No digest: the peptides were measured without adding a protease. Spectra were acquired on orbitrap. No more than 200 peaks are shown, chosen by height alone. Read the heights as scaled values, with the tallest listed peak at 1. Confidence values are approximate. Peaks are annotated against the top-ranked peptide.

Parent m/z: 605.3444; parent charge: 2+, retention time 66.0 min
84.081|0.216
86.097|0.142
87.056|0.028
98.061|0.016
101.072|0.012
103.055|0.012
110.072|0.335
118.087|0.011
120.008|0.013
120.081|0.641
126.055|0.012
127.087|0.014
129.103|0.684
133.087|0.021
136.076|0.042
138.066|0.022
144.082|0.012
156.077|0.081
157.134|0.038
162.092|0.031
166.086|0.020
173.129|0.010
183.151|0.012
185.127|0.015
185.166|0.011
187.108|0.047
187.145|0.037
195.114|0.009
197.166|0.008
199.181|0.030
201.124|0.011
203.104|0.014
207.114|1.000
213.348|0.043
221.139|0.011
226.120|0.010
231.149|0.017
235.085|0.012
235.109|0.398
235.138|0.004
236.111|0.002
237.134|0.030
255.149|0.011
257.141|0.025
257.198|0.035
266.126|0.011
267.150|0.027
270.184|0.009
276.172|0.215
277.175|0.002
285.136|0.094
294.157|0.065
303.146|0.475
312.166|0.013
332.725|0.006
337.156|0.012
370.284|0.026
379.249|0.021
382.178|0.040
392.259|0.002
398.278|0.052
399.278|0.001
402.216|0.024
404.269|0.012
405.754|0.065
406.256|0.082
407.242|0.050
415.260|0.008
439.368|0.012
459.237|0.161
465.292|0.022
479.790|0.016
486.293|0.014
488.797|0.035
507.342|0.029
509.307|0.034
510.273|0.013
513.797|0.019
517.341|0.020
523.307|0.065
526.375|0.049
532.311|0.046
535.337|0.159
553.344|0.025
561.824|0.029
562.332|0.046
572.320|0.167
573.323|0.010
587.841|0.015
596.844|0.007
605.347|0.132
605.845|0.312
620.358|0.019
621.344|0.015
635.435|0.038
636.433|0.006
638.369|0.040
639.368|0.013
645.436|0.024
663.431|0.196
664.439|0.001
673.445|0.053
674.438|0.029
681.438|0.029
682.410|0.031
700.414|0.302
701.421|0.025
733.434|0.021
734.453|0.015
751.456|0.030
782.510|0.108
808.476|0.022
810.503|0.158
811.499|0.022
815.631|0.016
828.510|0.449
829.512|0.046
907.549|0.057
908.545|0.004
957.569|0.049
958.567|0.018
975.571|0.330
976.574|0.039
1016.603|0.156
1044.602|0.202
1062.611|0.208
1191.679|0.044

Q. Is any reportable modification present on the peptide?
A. Modifications to report: none.

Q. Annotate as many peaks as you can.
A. 84.081 [Imm-K-NH3], 86.097 [Imm-L/I], 110.072 [Imm-H], 120.081 [Imm-F], 166.086 [y1+], 207.114 [a2+], 235.109 [b2+], 236.111 [b2+ 13C], 237.134 [internal VH], 257.198 [internal KK], 270.184 [internal IGV], 276.172 [internal FK], 277.175 [internal FK 13C], 285.136 [y2-H2O+], 294.157 [internal GVH], 303.146 [y2+], 370.284 [internal KKI], 382.178 [b3+], 398.278 [internal KIGV], 399.278 [internal KIGV 13C], 402.216 [y3+], 404.269 [internal FKK], 407.242 [internal IGVH], 459.237 [y4+], 510.273 [b4+], 513.797 [b9-H2O++], 561.824 [y9++], 572.320 [y5+], 573.323 [y5+ 13C], 605.347 [precursor++], 620.358 [b5-H2O+], 621.344 [b5-NH3+], 638.369 [b5+], 639.368 [b5+ 13C], 700.414 [y6+], 701.421 [y6+ 13C], 733.434 [b6-H2O+], 751.456 [b6+], 808.476 [b7+], 828.510 [y7+], 829.512 [y7+ 13C], 907.549 [b8+], 908.545 [b8+ 13C], 975.571 [y8+], 976.574 [y8+ 13C], 1016.603 [a9+], 1044.602 [b9+]

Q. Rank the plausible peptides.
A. SFFKKIGVHF
Estimated probability: 99%
Alternatives: n/a

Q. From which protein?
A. Cytosolic iron-sulfur assembly component 3 (CIAO3, Q9H6Q4), residues 141 to 150.

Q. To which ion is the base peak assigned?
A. Peak m/z 207.114 -> a2+: the first 2 residues (SF), charge 1+, minus CO.

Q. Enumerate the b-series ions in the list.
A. b2, b3, b4, b5, b6, b7, b8 and b9.